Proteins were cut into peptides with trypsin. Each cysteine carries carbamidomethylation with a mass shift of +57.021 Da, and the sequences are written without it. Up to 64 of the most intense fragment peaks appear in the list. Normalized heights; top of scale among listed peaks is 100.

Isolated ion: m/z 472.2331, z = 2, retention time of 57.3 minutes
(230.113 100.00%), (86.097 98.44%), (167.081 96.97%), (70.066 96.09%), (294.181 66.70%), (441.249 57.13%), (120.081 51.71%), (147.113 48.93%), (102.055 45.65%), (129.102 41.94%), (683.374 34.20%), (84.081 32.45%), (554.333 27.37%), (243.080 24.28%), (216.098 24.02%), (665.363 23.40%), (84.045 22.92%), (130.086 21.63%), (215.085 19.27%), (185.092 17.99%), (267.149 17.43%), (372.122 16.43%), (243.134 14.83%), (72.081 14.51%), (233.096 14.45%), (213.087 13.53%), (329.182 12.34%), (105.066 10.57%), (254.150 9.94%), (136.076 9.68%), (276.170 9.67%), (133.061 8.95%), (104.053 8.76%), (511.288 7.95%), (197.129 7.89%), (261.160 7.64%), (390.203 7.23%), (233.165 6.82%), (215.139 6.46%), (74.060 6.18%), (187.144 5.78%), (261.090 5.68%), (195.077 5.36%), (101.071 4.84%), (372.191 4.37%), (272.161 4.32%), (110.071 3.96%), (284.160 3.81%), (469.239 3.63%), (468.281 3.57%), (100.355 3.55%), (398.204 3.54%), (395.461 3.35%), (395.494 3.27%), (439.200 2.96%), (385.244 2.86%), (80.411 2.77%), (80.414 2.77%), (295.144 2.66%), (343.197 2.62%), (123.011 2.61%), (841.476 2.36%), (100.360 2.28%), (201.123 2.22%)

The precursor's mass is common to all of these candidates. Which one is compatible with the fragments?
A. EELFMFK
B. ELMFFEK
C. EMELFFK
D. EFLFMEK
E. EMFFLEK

The peptide is EMELFFK (C). Counting the matched b and y ions gives 3 for A, 2 for B, 6 for C, 2 for D and 3 for E.

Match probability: 99%
Interpreted peaks: 84.05 [imm. E-H2O], 84.08 [imm. K-NH3], 86.10 [imm. L/I], 102.06 [a1], 104.05 [imm. M], 120.08 [imm. F], 129.10 [y1-H2O], 130.09 [y1-NH3], 147.11 [y1], 215.14 [int(EL-CO)], 233.10 [a2], 233.17 [int(LF-CO)], 243.08 [b2-H2O], 243.13 [int(EL)], 261.09 [b2], 261.16 [int(LF)], 267.15 [int(FF-CO)], 276.17 [y2-H2O], 294.18 [y2], 295.14 [int(FF)], 372.12 [b3-H2O], 372.19 [int(ELF-H2O)], 390.20 [int(ELF)], 441.25 [y3], 554.33 [y4], 665.36 [y5-H2O], 683.37 [y5]